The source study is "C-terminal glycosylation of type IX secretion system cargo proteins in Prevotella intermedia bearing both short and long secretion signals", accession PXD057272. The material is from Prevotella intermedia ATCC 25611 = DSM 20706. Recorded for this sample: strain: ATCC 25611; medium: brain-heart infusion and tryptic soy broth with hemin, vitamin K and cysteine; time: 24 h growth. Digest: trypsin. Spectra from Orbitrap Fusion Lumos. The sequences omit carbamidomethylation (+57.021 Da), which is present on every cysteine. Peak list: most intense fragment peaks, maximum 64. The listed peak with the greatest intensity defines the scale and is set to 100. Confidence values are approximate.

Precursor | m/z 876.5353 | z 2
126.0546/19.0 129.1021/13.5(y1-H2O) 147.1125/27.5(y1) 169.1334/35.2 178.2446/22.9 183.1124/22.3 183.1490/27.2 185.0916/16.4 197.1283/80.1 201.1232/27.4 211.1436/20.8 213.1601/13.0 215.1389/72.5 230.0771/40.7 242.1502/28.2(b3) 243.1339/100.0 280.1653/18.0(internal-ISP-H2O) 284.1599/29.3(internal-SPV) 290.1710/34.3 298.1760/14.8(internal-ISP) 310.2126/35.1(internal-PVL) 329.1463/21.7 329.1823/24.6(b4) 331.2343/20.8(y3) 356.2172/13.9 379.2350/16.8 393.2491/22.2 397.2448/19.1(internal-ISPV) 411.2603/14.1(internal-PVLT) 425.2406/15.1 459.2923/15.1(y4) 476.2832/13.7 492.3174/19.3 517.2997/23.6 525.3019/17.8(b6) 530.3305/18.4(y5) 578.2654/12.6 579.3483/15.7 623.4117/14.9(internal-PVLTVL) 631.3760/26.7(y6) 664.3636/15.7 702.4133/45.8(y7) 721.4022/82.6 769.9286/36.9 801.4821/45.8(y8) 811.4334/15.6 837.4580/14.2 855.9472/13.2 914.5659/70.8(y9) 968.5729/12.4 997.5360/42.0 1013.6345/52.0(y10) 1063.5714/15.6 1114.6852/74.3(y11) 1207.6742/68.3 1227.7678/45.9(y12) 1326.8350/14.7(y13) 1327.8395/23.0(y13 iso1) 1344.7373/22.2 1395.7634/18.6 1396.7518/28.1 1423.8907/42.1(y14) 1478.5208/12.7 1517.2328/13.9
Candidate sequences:
* AGISPVLTVLVATAQALK (0.99)
Modified residues: none
Molecular formula: C80H142N20O23
Calculated mass: 1751.0557 Da
Mass error: +0.2 ppm
Share of listed intensity explained: 40%
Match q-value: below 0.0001
Protein match: Formate--tetrahydrofolate ligase (fhs, A0A2D3NBK1)
Residues: 317-334